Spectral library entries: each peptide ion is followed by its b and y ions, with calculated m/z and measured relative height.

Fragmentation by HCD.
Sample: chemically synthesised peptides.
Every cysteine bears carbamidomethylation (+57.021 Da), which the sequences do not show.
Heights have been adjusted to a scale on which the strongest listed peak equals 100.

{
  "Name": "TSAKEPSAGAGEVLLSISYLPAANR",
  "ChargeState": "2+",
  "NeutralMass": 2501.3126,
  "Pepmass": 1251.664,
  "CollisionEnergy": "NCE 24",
  "MZ": [175.119, 189.087, 260.124, 289.162, 360.199, 388.219, 431.236, 517.262, 528.289, 614.314, 641.373, 701.346, 772.384, 804.436, 829.405, 891.468, 900.442, 957.464, 993.536, 1004.552, 1058.058, 1086.506, 1091.584, 1122.105, 1157.624, 1185.575, 1201.140, 1204.668, 1298.659, 1317.753, 1411.743, 1416.821, 1498.775, 1545.864, 1602.885, 1611.859, 1673.922, 1698.891, 1730.944, 1801.981, 1861.954, 1889.013, 1975.038, 1986.065],
  "height": [9, 1, 3, 7, 6, 30, 3, 100, 89, 3, 26, 5, 21, 10, 6, 38, 16, 2, 16, 10, 6, 9, 31, 11, 8, 12, 2, 16, 9, 14, 20, 10, 3, 3, 10, 9, 5, 3, 13, 3, 4, 2, 16, 40],
  "label": ["y1", "b2", "b3", "y2", "y3", "b4", "y4", "b5", "y5", "b6", "y6", "b7", "b8", "y7", "b9", "y8", "b10", "b11", "y20++", "y9", "y21++", "b12", "y10", "y22++", "y23++", "b13", "y24++", "y11", "b14", "y12", "b15", "y13", "b16", "y14", "y15", "b17", "y16", "b18", "y17", "y18", "b19", "y19", "b20", "y20"]
}

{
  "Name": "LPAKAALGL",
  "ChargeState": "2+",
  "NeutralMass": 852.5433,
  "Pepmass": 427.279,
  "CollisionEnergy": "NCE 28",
  "MZ": [132.102, 189.123, 211.144, 276.679, 361.732, 370.737, 552.350, 572.377, 643.414, 665.434, 722.456, 740.466],
  "height": [7, 12, 3, 2, 2, 100, 13, 4, 15, 5, 5, 17],
  "label": ["y1", "y2", "b2", "b6++", "b8++", "y8++", "b6", "y6", "y7", "b7", "b8", "y8"]
}

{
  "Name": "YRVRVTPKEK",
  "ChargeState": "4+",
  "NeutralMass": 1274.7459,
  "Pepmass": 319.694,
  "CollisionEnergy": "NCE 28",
  "MZ": [147.113, 251.155, 276.155, 288.174, 337.708, 377.221, 388.232, 404.250, 436.759, 478.798, 500.806, 501.303],
  "height": [17, 8, 13, 44, 11, 13, 100, 9, 6, 7, 20, 25],
  "label": ["y1", "y4++", "y2", "b4++", "b5++", "b9+++", "b6++", "y3", "b7++", "y8++", "b8++", "y4"]
}

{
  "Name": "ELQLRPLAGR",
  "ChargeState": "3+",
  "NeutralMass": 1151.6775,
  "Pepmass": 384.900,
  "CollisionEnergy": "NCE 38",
  "MZ": [175.119, 232.140, 257.161, 303.178, 335.211, 391.753, 416.262, 455.783, 512.325, 513.314, 737.430],
  "height": [34, 12, 20, 37, 23, 40, 20, 36, 4, 100, 6],
  "label": ["y1", "y2", "y5++", "y3", "y6++", "y7++", "y4", "y8++", "y9++", "y5", "b6"]
}